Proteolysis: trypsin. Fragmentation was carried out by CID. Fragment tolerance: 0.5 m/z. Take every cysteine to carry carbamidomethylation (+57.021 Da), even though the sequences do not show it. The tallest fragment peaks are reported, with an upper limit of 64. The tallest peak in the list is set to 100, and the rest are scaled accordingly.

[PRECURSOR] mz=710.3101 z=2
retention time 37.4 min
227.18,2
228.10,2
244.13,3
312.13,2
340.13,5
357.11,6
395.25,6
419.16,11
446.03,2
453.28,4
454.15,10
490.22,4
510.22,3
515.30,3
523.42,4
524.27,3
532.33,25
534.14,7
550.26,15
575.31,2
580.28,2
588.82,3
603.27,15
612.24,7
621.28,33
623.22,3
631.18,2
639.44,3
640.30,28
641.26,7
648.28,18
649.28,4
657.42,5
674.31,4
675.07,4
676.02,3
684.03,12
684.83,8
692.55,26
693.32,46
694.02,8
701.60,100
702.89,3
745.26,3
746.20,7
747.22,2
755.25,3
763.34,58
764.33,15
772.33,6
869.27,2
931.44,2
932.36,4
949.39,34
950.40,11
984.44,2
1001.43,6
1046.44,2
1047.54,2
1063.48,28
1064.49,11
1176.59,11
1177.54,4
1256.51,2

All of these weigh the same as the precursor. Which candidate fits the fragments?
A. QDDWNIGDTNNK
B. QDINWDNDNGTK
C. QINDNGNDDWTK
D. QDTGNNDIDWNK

Choice B, QDINWDNDNGTK. Counting the matched b and y ions gives 5 for A, 14 for B, 3 for C and 7 for D.

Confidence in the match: near certain
Annotated peaks: [(701.60, "precursor-H2O^2"), (763.34, "y7"), (949.39, "y8"), (1063.48, "y9"), (640.30, "b5-NH3"), (532.33, "y9^2"), (648.28, "y6"), (764.33, "y7 iso1"), (1176.59, "y10"), (1064.49, "y9 iso1"), (419.16, "y4"), (950.40, "y8 iso1"), (454.15, "b4-NH3"), (641.26, "b5-NH3 iso1"), (534.14, "y5"), (746.20, "y7-NH3"), (772.33, "b6"), (357.11, "b3"), (1001.43, "b8"), (657.42, "b5"), (340.13, "b3-NH3"), (932.36, "y8-NH3"), (649.28, "y6 iso1"), (453.28, "b4-H2O"), (1177.54, "y10 iso1"), (755.25, "b6-NH3"), (244.13, "b2"), (588.82, "y10^2"), (745.26, "y7-H2O"), (747.22, "y7-NH3 iso1"), (1256.51, "b11-NH3"), (931.44, "y8-H2O"), (869.27, "b7-NH3"), (1046.44, "y9-NH3"), (984.44, "b8-NH3"), (631.18, "y6-NH3"), (227.18, "b2-NH3")]